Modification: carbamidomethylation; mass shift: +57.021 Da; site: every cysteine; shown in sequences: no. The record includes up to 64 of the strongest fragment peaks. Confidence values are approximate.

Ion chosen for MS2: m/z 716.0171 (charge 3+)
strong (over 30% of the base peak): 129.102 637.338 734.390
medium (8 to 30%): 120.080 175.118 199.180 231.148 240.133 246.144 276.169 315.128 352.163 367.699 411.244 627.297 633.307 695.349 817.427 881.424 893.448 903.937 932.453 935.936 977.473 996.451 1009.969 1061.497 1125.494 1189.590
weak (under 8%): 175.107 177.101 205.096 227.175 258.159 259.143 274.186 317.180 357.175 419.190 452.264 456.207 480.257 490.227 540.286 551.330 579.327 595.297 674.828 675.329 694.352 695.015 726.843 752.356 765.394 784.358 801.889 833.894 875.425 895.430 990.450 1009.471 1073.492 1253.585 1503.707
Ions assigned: 120.080 [imm. F], 175.118 [y(1)], 177.101 [internal-FG-CO], 205.096 [internal-FG], 258.159 [b(2)-H2O], 259.143 [b(2)-NH3], 274.186 [y(2)], 276.169 [b(2)], 315.128 [internal-DAQ], 352.163 [internal-FGF], 367.699 [y(6)(2+)], 411.244 [y(3)], 419.190 [internal-GFVD], 452.264 [a(4)], 480.257 [b(4)], 540.286 [y(4)], 551.330 [a(5)], 579.327 [b(5)], 595.297 [y(10)-CH4SO(2+)], 627.297 [y(10)(2+)], 633.307 [b(11)(2+)], 637.338 [y(5)], 694.352 [b(6)], 726.843 [y(12)(2+)], 734.390 [y(6)], 752.356 [y(13)-CH4SO(2+)], 765.394 [b(7)], 784.358 [y(13)(2+)], 801.889 [y(14)-CH4SO(2+)], 817.427 [y(7)-CH4SO], 833.894 [y(14)(2+)], 881.424 [y(7)], 893.448 [b(8)], 903.937 [y(16)-CH4SO(2+)], 932.453 [y(8)-CH4SO], 935.936 [y(16)(2+)], 977.473 [y(17)-CH4SO(2+)], 996.451 [y(8)], 1009.471 [y(17)(2+)], 1009.969 [y(17)(2+) M+1], 1061.497 [y(9)-CH4SO], 1125.494 [y(9)], 1189.590 [y(10)-CH4SO], 1253.585 [y(10)], 1503.707 [y(13)-CH4SO]
Rank 1: KFGFVDAQKEDM(ox)PPEHVR (99%)
Modified residues: oxidation on M12
Precursor mass error: -0.9 ppm
Bond coverage: 16 of 17
Taxon: Homo sapiens
Observed mass: 2145.029 Da
Residues the ladder does not order: G3-F4

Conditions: Sample organism: Homo sapiens. Sample details: clinical group: histologically normal; time: fetal; material: testis; extract: basic reversed-phase peptide fractionation; method: basic reversed-phase fractionation, LTQ Orbitrap Elite; fraction: 17. The digest was prepared with trypsin. Acquired with HCD fragmentation.